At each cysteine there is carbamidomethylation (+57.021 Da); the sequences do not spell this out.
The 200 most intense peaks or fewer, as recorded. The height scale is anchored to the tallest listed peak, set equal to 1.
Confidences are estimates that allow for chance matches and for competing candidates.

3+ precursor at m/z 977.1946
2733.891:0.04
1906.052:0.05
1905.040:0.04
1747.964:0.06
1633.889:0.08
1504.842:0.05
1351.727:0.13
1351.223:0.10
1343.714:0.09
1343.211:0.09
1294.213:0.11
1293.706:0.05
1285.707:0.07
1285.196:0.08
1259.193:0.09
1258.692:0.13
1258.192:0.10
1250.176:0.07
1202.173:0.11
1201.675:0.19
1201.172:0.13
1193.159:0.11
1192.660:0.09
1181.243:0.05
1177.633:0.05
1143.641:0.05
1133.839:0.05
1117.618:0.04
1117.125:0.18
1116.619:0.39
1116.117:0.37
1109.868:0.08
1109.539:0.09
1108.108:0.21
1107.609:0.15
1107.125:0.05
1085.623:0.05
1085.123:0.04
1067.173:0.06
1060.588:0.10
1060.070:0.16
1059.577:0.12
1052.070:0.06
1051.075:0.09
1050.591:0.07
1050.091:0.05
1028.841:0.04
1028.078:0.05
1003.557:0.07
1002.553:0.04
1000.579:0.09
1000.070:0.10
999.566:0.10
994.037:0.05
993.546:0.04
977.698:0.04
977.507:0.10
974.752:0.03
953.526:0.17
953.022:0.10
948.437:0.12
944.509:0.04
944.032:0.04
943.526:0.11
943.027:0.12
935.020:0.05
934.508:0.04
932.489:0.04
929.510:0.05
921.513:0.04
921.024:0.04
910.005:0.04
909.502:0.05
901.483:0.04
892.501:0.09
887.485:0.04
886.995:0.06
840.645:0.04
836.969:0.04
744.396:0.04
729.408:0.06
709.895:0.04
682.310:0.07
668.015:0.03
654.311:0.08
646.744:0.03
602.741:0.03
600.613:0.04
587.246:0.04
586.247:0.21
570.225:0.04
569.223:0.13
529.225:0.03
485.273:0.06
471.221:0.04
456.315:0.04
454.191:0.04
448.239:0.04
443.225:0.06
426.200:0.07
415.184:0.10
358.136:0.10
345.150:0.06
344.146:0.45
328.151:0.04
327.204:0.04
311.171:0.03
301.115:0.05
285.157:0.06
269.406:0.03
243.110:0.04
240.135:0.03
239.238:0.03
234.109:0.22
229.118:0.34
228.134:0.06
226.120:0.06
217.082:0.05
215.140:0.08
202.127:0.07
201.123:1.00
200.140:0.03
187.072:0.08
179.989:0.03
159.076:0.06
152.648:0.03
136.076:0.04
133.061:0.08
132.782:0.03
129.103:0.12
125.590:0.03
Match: DIDANGILNVSAIEKTTNKENKITITN (0.90)
PTMs: none
Mass error: +7.4 ppm
Matched intensity: 67%
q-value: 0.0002
Stretches of unproven order: D1-I2, A12-I13, K15-I23, T24-I25
Explained peaks: a_2 = 201.123; b_3 = 344.146; y_20++ isotope = 1116.619; y_20++ = 1116.117; b_2 = 229.118; y_2 = 234.109; b_6 = 586.247; y_20-NH3++ isotope = 1108.108; y_22++ isotope = 1201.675; y_20++ 2nd isotope = 1117.125; y_17++ isotope = 953.526; y_19++ isotope = 1060.070; y_20-NH3++ = 1107.609; y_22++ = 1201.172; y_25++ isotope = 1351.727; b_6-NH3 = 569.223; y_23++ isotope = 1258.692; y_19++ = 1059.577; y_22-NH3++ isotope = 1193.159; y_22++ 2nd isotope = 1202.173; y_24++ isotope = 1294.213; b_4 = 415.184; int. DANG = 358.136; y_17++ = 953.022; y_23++ = 1258.192; y_25++ = 1351.223; y_22-NH3++ = 1192.660; y_23++ 2nd isotope = 1259.193; y_19-NH3++ = 1051.075; y_1 = 133.061; int. IT = 215.140; y_14 = 1633.889; int. DA = 187.072; y_24-NH3++ = 1285.196; y_24-NH3++ isotope = 1285.707; b_7-NH3 = 682.310; a_2 isotope = 202.127; int. ENKI = 485.273; int. LN = 228.134; b_3 isotope = 345.150; int. SA = 159.076; int. NGI = 285.157; y_16++ = 909.502; y_24++ = 1293.706; y_13 = 1504.842; y_20-H2O++ = 1107.125; y_2-NH3 = 217.082; int. DAN = 301.115; y_17 isotope = 1906.052; y_20++ 3rd isotope = 1117.618; b_6-NH3 isotope = 570.225; y_18-H2O++ = 993.546; y_16++ isotope = 910.005; y_18++ = 1002.553; y_4 = 448.239; y_17 = 1905.040; y_17-NH3++ = 944.509; y_13-NH3++ = 744.396; int. LNV = 327.204; b_6 isotope = 587.246; int. ANG = 243.110; int. LN-CO = 200.140; b_5 = 529.225

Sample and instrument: Source organism: Trichoplusia ni. Conditions of this sample: strain: High Five cells; material: purified recombinant human UBR4/KCMF1/CALM1 complex with copurified insect proteins; extract: HisTrap affinity and size-exclusion purification. Proteolytic enzyme: Asp-N. Spectra were recorded on Orbitrap Exploris 480 using HCD fragmentation.